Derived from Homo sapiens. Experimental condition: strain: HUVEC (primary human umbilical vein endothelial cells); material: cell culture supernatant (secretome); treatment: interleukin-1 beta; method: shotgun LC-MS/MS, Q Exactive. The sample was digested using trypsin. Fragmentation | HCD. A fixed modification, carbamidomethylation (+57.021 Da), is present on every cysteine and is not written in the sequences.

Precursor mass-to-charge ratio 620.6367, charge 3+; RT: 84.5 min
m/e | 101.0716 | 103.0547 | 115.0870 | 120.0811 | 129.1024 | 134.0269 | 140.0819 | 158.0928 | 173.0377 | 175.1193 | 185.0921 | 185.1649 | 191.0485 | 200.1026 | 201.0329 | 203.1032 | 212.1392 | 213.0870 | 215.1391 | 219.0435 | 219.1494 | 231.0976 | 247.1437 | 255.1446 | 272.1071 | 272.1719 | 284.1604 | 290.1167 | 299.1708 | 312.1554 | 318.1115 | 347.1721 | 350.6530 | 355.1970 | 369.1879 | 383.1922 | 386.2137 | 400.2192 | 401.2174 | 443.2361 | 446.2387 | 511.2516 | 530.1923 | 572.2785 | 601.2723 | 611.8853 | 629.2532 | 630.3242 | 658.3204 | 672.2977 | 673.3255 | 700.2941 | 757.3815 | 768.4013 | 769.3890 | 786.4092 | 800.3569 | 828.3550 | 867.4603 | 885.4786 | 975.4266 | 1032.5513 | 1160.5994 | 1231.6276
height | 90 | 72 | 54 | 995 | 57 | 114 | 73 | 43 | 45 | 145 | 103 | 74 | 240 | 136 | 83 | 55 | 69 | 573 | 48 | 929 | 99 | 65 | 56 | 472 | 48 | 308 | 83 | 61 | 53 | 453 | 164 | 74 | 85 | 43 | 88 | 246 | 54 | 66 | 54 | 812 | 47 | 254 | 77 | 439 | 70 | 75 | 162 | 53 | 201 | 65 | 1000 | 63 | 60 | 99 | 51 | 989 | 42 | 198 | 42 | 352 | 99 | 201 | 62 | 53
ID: CGVPDVAQ[Deamidated]FVLTEGNPR (confidence 0.99)
PTMs: deamidation on Q8; Elemental formula: C80H126N22O27S; Calculated monoisotopic mass: 1858.8883 Da; Precursor error: -0.0 ppm; Protein's organism: Homo sapiens; Neutral mass: 1858.888 Da
Matched peaks:
m/z 673.33: y6
m/z 120.08: imm F
m/z 786.41: y7
m/z 443.24: y4
m/z 213.09: internal PD
m/z 255.14: y2-NH3
m/z 312.16: internal VPD
m/z 572.28: y5
m/z 885.48: y8
m/z 272.17: y2
m/z 383.19: internal PDVA
m/z 1032.55: y9
m/z 828.36: b8
m/z 175.12: y1
m/z 185.09: internal PD-CO
m/z 768.40: y7-H2O
m/z 219.15: internal FV-CO
m/z 975.43: b9
m/z 369.19: y3-NH3
m/z 231.10: internal TE
m/z 247.14: internal FV
m/z 203.10: internal TE-CO
m/z 386.21: y3
m/z 769.39: y7-NH3
m/z 215.14: internal LT
m/z 158.09: y1-NH3
m/z 867.46: y8-H2O
m/z 800.36: a8